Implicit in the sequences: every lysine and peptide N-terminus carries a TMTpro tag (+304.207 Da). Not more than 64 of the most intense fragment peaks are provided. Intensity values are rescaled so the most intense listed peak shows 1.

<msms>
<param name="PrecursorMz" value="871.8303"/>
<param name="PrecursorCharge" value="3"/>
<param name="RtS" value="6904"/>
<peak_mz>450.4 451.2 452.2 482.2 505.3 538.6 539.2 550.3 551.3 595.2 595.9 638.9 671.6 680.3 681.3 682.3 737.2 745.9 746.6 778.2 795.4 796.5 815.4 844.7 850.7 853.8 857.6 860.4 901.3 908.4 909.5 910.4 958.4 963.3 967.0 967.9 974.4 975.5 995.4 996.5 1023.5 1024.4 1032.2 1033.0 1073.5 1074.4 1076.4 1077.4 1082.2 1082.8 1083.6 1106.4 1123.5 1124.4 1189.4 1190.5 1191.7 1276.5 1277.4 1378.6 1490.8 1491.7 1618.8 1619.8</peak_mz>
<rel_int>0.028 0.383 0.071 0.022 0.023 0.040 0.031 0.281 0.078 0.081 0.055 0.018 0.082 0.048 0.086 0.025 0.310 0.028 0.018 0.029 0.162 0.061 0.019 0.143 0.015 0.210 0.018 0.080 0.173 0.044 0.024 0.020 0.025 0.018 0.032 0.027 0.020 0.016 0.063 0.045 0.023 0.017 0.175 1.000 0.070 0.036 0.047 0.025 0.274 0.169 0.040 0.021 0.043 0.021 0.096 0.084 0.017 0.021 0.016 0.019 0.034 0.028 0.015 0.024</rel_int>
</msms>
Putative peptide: SITQNDIISTLQSLNMVK
Probability correct: 0.99
Mods: only the fixed ones; Error: -0.5 ppm; Matched intensity: 76%; Bond coverage: 11 of 17; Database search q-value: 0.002; Specificity: one end was not made by the enzyme
Assigned peaks: y1 (451.2), y1 isotope (452.2), b2 (505.3), y2 (550.3), y2 isotope (551.3), b8++ (595.2), b10-H2O++ (680.3), y3 (681.3), y3 isotope (682.3), b11-H2O++ (737.2), b11++ (745.9), y4 (795.4), y4 isotope (796.5), b13-H2O++ or b13-NH3++ (844.7), b13++ (853.8), b14-H2O++ or b14-NH3++ (901.3), y5 (908.4), y5 isotope (909.5), b15++ (967.0), b16-H2O++ (1023.5), b16++ (1033.0), b7 (1076.4), b7 isotope (1077.4), b17++ (1082.2), y7 (1123.5), y7 isotope (1124.4), b8 (1189.4), b8 isotope (1190.5), b9 (1276.5), b9 isotope (1277.4), b11 (1490.8), b11 isotope (1491.7), b12 (1618.8)

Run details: Sample from Homo sapiens. Sample conditions: strain: THP-1; material: cells, anti-FLAG immunoprecipitate; treatment: anti-FLAG pull-down; mixed bait: parental, FLAG-KANSL2, FLAG-KANSL3, FLAG-KAT8. enzyme=trypsin. The mass spectrometer used was Orbitrap Fusion Lumos, with CID as the fragmentation method. MS2 resolution: low (0.5 m/z tolerance).